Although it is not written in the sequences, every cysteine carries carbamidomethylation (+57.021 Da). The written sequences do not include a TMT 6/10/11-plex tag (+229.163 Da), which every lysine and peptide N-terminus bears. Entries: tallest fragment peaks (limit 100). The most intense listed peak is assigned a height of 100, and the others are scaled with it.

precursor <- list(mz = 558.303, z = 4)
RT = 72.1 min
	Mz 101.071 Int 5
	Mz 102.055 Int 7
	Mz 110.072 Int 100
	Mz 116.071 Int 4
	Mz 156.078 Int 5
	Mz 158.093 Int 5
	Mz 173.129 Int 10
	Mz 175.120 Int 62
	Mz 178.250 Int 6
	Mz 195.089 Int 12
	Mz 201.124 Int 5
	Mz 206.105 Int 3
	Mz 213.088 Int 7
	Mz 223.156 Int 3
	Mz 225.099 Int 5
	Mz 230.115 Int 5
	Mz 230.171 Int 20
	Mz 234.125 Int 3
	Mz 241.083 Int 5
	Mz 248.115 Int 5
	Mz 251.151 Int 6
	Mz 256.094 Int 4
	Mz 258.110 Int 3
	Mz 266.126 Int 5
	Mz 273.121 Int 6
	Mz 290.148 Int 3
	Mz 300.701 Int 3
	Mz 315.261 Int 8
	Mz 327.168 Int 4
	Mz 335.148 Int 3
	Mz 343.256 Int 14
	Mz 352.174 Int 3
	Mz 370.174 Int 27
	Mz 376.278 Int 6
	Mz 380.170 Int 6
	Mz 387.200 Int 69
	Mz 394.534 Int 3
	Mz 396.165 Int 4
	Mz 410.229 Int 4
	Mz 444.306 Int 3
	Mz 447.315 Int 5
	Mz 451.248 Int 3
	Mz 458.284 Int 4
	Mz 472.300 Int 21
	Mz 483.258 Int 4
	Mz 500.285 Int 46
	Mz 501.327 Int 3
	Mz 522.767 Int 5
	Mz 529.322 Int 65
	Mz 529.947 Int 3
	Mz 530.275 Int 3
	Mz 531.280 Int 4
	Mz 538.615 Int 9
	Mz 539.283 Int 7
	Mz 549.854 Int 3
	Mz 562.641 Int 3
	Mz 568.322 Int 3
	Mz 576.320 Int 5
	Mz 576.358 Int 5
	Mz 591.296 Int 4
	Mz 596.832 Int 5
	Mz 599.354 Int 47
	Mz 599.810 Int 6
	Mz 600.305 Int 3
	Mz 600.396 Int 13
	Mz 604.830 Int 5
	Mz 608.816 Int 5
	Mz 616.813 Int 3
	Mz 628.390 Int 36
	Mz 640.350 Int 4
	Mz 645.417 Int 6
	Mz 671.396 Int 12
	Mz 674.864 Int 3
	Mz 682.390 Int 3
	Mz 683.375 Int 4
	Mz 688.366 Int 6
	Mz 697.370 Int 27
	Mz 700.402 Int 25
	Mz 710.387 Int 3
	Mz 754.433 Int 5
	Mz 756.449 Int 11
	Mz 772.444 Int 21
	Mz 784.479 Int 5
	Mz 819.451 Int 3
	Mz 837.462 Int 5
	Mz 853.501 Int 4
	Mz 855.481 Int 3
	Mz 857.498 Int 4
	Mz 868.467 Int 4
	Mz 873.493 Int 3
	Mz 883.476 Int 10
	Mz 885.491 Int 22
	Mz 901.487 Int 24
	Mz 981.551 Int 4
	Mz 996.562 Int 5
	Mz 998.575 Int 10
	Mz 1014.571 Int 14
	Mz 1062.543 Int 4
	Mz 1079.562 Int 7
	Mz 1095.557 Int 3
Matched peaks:
  101.071 immonium Q
  102.055 immonium E
  110.072 immonium H
  158.093 y_1-NH3
  173.129 internal TV-CO
  175.120 y_1
  201.124 internal TV
  213.088 internal PD
  230.115 internal QE-CO
  230.171 tag ion
  258.110 internal QE
  273.121 y_2-NH3
  290.148 y_2
  315.261 a_1
  343.256 b_1
  370.174 y_3-NH3
  380.170 internal GANH
  387.200 y_3
  396.165 internal H[Oxidation]GAN
  410.229 y_7-H2O++
  444.306 a_2
  472.300 b_2
  483.258 y_4-NH3
  500.285 y_4
  501.327 a_3
  529.322 b_3
  531.280 y_10-H2O++
  576.320 b_8++
  599.354 y_5
  600.396 a_4
  604.830 b_9++
  616.813 y_11++
  628.390 b_4
  640.350 b_10++
  682.390 y_6-H2O
  683.375 y_6-NH3
  688.366 b_11-H2O++
  697.370 b_11++
  700.402 y_6
  756.449 b_5
  819.451 y_7-H2O
  837.462 y_7
  857.498 a_6
  868.467 b_6-NH3
  885.491 b_6
  981.551 b_7-NH3
  998.575 b_7
  1062.543 y_10-NH3
  1079.562 y_10
Peptide: IEGVQELH[Oxidation]GANHTVIPDR
Confidence: possible
Neutral mass: 2229.183 Da

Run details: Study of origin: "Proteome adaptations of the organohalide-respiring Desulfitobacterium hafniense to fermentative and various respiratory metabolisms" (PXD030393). Species: Desulfitobacterium hafniense DCB-2. Experimental condition: strain: DCB-2; material: cells; extract: OFF-Gel peptide fraction; fraction: 04. Protease used: trypsin. Acquisition: HCD on Orbitrap Fusion Lumos.